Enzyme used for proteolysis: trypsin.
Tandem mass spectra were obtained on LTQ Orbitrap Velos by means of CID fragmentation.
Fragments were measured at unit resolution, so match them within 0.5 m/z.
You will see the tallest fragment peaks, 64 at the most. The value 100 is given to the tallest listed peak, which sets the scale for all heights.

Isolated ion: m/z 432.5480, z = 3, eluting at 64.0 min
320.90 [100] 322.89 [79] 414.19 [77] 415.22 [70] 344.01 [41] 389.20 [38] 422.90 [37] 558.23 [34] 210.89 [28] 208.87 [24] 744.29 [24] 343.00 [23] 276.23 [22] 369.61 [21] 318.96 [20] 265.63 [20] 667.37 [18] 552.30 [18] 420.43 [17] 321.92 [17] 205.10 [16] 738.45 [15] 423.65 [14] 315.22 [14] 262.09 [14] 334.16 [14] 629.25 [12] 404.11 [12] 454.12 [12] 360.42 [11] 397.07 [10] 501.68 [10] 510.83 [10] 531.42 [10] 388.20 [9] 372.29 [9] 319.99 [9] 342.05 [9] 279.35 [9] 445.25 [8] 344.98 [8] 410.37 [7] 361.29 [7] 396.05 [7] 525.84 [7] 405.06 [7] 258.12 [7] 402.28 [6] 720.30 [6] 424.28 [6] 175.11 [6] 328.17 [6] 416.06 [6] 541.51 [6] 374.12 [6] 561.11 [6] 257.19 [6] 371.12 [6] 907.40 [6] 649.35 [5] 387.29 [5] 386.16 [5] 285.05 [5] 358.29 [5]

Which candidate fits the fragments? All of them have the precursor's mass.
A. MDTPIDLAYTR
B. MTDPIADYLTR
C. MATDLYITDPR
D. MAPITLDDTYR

The answer is B, MTDPIADYLTR.

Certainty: 99%
Matched peaks:
175.11 y(1)
205.10 a(2)
258.12 y(2)-H2O
276.23 y(2)
315.22 b(6)(2+)
334.16 y(5)(2+)
369.61 y(6)(2+)
389.20 y(3)
445.25 b(4) or b(8)-H2O(2+)
454.12 b(8)(2+)
501.68 b(9)-H2O(2+)
510.83 b(9)(2+)
552.30 y(4)
558.23 b(5)
629.25 b(6)
649.35 y(5)-H2O
667.37 y(5)
738.45 y(6)
744.29 b(7)
907.40 b(8)